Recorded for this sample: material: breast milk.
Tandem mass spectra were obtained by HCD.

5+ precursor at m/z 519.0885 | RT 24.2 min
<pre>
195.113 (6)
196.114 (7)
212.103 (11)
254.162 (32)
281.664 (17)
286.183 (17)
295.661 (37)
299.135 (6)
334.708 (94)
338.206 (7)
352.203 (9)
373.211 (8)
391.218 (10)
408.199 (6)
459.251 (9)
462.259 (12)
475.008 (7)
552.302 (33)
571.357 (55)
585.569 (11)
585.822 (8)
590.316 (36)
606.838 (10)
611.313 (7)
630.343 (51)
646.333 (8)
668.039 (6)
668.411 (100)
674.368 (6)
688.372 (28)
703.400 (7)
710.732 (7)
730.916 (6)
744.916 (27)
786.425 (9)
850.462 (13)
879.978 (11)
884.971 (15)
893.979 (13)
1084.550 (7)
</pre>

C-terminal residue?
Residue: arginine (R).

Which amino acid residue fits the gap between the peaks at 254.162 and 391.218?
Measured gap 137.056 versus residue mass 137.059: a match to histidine (H).

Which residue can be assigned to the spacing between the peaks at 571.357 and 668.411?
Difference 97.054, in line with proline (P) (residue mass 97.053).

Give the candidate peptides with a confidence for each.
RPHAQIPQRQYLPNSHPPTVVR
ID confidence: 0.99

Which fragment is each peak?
668.411  y6+
334.708  y6++
571.357  y5+
630.343  y16+++
295.661  b5++
590.316  b5+
552.302  y10++
254.162  b2+
688.372  b11++
744.916  b12++
286.183  y5++
884.971  b15-H2O++
893.979  b15++
850.462  b14++
462.259  b4+
212.103  internal PN
606.838  b10++
391.218  b3+
352.203  b6++
786.425  internal PQRQYL
459.251  b11+++
373.211  b3-H2O+
196.114  b3++
710.732  y18+++
703.400  b6+
195.113  internal PP
668.039  y17+++
299.135  internal PNS